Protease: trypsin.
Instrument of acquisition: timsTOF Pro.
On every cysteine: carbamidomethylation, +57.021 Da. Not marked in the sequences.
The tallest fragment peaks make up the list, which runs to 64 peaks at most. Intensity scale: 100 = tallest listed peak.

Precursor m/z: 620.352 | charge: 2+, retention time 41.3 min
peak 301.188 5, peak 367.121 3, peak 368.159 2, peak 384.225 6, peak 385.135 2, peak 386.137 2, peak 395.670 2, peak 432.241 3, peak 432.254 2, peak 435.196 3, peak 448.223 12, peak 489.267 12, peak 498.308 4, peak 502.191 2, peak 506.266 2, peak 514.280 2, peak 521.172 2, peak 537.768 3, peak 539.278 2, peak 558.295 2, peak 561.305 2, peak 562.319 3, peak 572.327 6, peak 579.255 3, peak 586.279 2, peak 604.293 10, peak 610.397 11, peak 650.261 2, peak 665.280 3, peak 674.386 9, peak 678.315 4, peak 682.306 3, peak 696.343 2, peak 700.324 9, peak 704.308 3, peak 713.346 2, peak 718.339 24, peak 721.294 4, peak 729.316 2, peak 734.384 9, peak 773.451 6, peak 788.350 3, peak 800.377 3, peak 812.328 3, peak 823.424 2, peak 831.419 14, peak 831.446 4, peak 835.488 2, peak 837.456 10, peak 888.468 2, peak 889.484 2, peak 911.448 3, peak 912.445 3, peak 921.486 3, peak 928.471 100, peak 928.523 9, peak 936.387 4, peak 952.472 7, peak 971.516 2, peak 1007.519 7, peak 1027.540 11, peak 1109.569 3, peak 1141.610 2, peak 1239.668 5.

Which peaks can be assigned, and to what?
{"928.471": "y9", "718.339": "y7", "831.419": "y8", "489.267": "y5", "1027.540": "y10", "604.293": "y6", "700.324": "y7-H2O", "432.241": "y4", "912.445": "y9-NH3 13C", "911.448": "y9-NH3", "514.280": "y10++", "586.279": "y6-H2O"}

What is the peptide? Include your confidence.
VIVPLNDGPTSK
Confidence in the match: almost certain

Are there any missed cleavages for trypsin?
None.